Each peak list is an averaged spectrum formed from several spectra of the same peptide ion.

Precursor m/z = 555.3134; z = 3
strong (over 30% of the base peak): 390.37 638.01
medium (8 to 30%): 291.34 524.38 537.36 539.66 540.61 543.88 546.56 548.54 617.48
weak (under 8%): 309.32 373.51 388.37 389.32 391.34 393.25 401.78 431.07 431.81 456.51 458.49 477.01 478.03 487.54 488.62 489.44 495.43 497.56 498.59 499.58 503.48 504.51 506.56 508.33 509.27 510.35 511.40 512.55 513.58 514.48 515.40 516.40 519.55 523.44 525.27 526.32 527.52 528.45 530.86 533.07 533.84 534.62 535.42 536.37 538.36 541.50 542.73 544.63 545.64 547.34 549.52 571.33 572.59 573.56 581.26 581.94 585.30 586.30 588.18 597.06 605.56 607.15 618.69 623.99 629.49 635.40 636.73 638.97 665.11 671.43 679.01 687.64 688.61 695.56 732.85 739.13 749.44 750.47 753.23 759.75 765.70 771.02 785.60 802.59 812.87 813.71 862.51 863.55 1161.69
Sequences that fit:
1. (+144.10)-DDLFNINANIVK(+144.10), 0.99
Monoisotopic mass: 1662.9185 Da
Matched intensity: 43%
Backbone bonds with an ion: 6 of 11
Protein: Malate dehydrogenase, chloroplastic (At3g47520, Q9SN86)
Position in protein: 169-180
Order not shown by the fragments: D1-N5, N7-A8
Annotated peaks: 638.01 [b10^2] | 390.37 [y2] | 524.38 [b8^2] | 291.34 [y1] | 617.48 [y4] | 862.51 [b6] | 749.44 [b5] | 431.81 [b6^2] | 503.48 [y3] | 802.59 [y6] | 391.34 [y2 M+1] | 1161.69 [b9] | 401.78 [y6^2] | 750.47 [b5 M+1] | 863.55 [b6 M+1]

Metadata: Organism(s): Arabidopsis thaliana. Fragmentation | CID. Fragments were measured at unit resolution, so match them within 0.5 m/z.